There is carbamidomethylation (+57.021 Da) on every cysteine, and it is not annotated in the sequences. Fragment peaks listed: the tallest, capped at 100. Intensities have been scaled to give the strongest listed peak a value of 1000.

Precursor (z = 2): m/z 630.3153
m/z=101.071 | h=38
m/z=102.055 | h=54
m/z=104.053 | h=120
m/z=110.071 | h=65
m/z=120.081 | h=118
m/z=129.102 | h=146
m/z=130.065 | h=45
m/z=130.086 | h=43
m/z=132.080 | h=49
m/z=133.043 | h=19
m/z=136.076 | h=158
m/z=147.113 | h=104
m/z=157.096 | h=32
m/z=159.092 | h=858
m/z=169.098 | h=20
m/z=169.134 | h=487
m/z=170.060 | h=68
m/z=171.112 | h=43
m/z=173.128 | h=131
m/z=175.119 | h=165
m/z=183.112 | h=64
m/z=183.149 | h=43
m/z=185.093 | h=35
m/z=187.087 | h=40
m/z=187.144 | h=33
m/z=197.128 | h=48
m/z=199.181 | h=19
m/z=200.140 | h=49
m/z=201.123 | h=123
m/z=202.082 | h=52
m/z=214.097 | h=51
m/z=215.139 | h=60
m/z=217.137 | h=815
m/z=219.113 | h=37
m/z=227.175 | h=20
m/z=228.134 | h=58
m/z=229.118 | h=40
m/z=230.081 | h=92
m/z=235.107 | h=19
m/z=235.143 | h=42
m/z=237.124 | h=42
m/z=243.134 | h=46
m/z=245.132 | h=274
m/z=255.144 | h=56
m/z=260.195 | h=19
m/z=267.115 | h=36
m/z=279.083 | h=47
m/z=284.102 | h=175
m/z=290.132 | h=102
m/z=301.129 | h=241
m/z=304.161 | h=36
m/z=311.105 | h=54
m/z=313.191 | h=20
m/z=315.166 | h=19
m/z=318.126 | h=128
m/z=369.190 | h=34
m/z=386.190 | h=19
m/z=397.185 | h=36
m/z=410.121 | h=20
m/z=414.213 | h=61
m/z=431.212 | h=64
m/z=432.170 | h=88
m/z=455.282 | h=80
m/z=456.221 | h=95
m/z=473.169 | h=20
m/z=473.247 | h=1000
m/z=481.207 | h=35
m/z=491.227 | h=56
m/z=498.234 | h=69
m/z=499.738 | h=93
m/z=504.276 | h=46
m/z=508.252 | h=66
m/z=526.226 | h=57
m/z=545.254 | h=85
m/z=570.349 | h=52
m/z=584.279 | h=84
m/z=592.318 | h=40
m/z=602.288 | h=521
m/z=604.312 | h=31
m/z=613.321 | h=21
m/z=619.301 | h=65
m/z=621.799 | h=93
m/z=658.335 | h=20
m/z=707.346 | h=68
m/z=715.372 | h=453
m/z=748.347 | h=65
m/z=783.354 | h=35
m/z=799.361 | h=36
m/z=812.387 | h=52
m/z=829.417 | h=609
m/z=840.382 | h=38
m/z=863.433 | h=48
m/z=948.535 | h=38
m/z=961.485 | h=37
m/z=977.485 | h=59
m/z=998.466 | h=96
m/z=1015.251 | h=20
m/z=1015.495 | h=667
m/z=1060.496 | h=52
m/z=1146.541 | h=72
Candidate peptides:
1. IMWNLEPNSR, near certain
Mods: none | Molecular formula: C55H86N16O16S | Calculated mass: 1258.6128 Da | Precursor mass error: +2.5 ppm | Intensity explained: 64% | Backbone bonds with an ion: 7 of 9 | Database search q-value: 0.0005 | Protein's organism: Psylliodes chrysocephalus | Measured neutral mass: 1258.616 Da
Explained peaks: imm E = 102.055, imm M = 104.053, imm W = 159.092, y1 = 175.119, int(NL-CO) = 200.140, int(NS) = 202.082, int(LE-CO) = 215.139, a2 = 217.137, int(NL) = 228.134, int(LE) = 243.134, b2 = 245.132, int(MW-CO) = 290.132, int(WN) = 301.129, int(MW) = 318.126, int(WNL) = 414.213, b3 = 431.212, int(MWN) = 432.170, y4-NH3 = 456.221, y4 = 473.247, y8-NH3^2 = 499.738, y8^2 = 508.252, b4 = 545.254, y5-H2O = 584.279, y5 = 602.288, prec-NH3^2 = 621.799, b5 = 658.335, y6 = 715.372, y7-NH3 = 812.387, y7 = 829.417, y8 = 1015.495, y9 = 1146.541

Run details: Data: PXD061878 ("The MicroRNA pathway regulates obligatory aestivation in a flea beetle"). Sample: Psylliodes chrysocephalus. Peptides were produced with trypsin as the protease. Tandem mass spectra were obtained on Q Exactive by means of HCD fragmentation.